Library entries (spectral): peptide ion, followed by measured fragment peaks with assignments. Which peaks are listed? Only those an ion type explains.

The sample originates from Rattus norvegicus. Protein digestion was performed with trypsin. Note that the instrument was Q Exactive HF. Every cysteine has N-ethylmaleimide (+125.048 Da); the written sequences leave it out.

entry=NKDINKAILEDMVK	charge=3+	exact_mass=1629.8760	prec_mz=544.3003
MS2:
129.102   1.00 <y1-H2O>
130.086   0.20 <y1-NH3>
147.112   0.32 <y1>
226.118   0.21 <b2-NH3>
243.145   0.10 <b2>
246.180   0.07 <y2>
358.164   0.13 <internal-LED>
377.222   0.07 <y3>
383.716   0.05 <b7-H2O²⁺>
384.206   0.06 <b7-NH3²⁺>
392.721   0.07 <b7²⁺>
471.252   0.09 <b4>
492.247   0.08 <y4>
621.292   0.11 <y5>
694.875   0.05 <y12²⁺>
695.390   0.12 <b6-H2O>
734.375   0.28 <y6>
784.434   0.06 <b7>
847.463   0.18 <y7>
918.496   0.11 <y8>
ID confidence: secure, 99%